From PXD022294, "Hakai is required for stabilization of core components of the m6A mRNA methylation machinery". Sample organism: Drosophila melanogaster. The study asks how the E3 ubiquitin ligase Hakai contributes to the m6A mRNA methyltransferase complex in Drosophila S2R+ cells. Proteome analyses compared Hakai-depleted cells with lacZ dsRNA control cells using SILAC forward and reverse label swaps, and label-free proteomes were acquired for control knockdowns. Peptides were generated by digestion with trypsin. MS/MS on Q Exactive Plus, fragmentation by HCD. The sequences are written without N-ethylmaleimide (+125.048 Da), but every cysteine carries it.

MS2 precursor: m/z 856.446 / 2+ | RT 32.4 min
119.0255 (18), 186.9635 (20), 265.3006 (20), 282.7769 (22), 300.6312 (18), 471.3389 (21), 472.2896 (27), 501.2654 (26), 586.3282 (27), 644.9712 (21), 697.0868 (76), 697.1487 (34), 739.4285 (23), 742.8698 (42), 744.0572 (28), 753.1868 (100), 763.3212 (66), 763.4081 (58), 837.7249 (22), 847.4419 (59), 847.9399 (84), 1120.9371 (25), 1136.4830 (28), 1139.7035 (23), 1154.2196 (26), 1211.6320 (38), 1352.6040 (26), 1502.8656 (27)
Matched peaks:
- y4, 472.2896
- b5, 501.2654
- y5, 586.3282
- y13 2+, 742.8698
- parent-H2O 2+, 847.4419
- parent-NH3 2+, 847.9399
- y10, 1211.6320
Ranking:
1) KVTGDMQTHKNPSLR (strong)
Modified residues: none
Theoretical neutral mass: 1710.8835 Da
Precursor neutral mass: 1710.877 Da
Residues the ladder does not order: K1-V2, T3-D5, M6-K10, P12-R15